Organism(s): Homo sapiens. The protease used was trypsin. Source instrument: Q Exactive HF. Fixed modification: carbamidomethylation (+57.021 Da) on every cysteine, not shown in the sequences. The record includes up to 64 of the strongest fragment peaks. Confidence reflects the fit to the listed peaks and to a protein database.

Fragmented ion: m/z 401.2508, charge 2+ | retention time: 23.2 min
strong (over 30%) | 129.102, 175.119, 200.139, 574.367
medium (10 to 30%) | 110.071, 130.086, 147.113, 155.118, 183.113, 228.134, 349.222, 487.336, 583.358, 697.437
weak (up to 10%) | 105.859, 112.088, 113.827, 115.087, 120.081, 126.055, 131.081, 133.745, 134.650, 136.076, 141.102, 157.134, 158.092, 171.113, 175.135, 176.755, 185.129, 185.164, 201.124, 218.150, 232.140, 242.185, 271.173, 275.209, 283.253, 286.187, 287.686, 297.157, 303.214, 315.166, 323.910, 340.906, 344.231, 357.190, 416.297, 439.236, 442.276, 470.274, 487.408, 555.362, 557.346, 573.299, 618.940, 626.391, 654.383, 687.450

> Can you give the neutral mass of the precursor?
In daltons, 800.487, from (m/z − 1.00728) × 2.

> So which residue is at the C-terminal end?
The residue is arginine (R).

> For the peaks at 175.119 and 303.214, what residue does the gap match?
The separation is 128.095, consistent with lysine (K) at residue mass 128.095.

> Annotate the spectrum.
175.119 y1
303.214 y2
416.297 y3
487.336 y4
574.367 y5
287.686 y5^2
687.450 y6
344.231 y6^2
228.134 b2
315.166 b3
158.092 y1-17
286.187 y2-17
557.346 y5-17
297.157 b3-18
200.139 a2
157.134 internal AL-28
183.113 internal IS-18
185.129 internal AL
201.124 internal IS
242.185 internal LK
112.088 immonium R-17

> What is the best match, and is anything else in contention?
NISALKR
Conf.: confident

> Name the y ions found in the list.
y1, y2, y3, y4, y5 and y6.

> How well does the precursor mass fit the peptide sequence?
The calculated m/z is 401.2507, so the error is +0.3 ppm.

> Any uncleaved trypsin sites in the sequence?
The chain stayed uncut after K6, which makes 1.

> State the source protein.
TBC1 domain family member 9B (TBC1D9B, Q66K14), residues 273 to 279.